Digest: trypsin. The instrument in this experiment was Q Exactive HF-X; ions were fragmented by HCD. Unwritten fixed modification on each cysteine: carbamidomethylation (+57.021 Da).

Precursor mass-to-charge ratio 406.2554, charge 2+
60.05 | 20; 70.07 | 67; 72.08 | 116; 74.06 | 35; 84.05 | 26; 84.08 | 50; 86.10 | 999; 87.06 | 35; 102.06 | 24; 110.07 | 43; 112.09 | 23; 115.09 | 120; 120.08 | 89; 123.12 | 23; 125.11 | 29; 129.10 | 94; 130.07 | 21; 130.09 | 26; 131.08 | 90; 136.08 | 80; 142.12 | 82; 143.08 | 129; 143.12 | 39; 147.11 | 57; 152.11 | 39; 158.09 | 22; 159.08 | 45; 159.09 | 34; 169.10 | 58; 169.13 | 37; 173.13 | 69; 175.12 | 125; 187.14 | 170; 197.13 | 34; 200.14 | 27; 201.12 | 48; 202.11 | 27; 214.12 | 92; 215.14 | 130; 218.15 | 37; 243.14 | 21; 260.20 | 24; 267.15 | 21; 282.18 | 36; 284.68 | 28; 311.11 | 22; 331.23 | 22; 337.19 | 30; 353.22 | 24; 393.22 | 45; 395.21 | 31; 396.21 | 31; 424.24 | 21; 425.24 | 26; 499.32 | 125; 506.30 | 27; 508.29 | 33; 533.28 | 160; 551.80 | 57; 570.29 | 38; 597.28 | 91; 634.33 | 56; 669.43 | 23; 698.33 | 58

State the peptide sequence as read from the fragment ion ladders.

Taking the precursor at m/z 406.2554 with its charge of 2+, we get a neutral mass of 810.496 Da.

We read the y series from the C-terminus, starting from water plus a proton (19.018):
y1 147.11: +128.09 = K
y2 218.15: +71.04 = A
y3 331.23: +113.08 = L/I
y5 499.32: +168.09 = a gap that fits A + P (order open)
y7 669.43: +170.11 = a gap that fits A + V, or G + L/I (order open)
From the end of the y ladder to the whole peptide (MH+): 142.07 = possibly A + A

With a proton (1.007) as the starting point, the b ladder from the N-terminus reads:
b2 143.08: +142.07 = possibly A + A
b3 214.12: +71.04 = A

The complement of y 499.32 lies 99.07 from b 214.12: V

Together the steps give <142.07>AV<168.09>LAK, with each open stretch written as its mass. L is written for L/I.

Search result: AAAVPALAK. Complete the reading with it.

AA weighs 142.074, for the gap of 142.07.
PA weighs 168.090, for the gap of 168.09.
Its calculated mass is 810.496 Da, and the precursor gives 810.496.

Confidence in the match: 99%
Annotated peaks: immonium L/I 86.10, b2 143.08, y5 499.32, a2 115.09, immonium V 72.08, y1-H2O 129.10, b3 214.12, immonium P 70.07, int(PA) 169.10, y1 147.11, immonium K-NH3 84.08, y2-NH3 201.12, int(VP-CO) 169.13, y2 218.15, int(PAL) 282.18, int(VP) 197.13, y2-H2O 200.14, y1-NH3 130.09, int(PALA) 353.22, y7 669.43, y3 331.23